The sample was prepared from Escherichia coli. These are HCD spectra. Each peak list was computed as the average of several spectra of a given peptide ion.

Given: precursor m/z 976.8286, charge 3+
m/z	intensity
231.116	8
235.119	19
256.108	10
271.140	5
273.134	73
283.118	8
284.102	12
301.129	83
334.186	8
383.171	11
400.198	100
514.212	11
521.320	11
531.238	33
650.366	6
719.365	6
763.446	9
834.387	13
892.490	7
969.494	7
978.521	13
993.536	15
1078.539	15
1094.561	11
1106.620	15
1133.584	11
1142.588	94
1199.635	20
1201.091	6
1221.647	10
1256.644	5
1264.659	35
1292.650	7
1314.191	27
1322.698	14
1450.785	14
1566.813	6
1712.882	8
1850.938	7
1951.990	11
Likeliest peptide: N(deam)WVMIPHVTHFDKTDITELEAFRK
Posterior probability: 0.99
Chemical formula: C134H202N34O38S
Theoretical neutral mass: 2927.4640 Da
Matched intensity: 45%
Protein match: Dihydrolipoyllysine-residue acetyltransferase component of pyruvate dehydrogenase complex (aceF, P06959)
Residues: 419-442
Taxon: Escherichia coli
Order taken from the database: N1-W2, M4-I5, P6-H10, F11-D12, A21-K24
Labelled peaks: 231.116 -> internal VM, 235.119 -> internal PH, 284.102 -> b2-H2O, 334.186 -> internal PHV, 383.171 -> b3-H2O, 514.212 -> b4-H2O, 521.320 -> y4, 650.366 -> y5, 719.365 -> internal PHVTHF, 763.446 -> y6, 892.490 -> y7, 993.536 -> y8, 1106.620 -> y9, 1133.584 -> y19-H2O 2+, 1142.588 -> y19 2+, 1221.647 -> y10, 1264.659 -> y21 2+, 1314.191 -> y22 2+, 1322.698 -> y11, 1450.785 -> y12, 1712.882 -> y14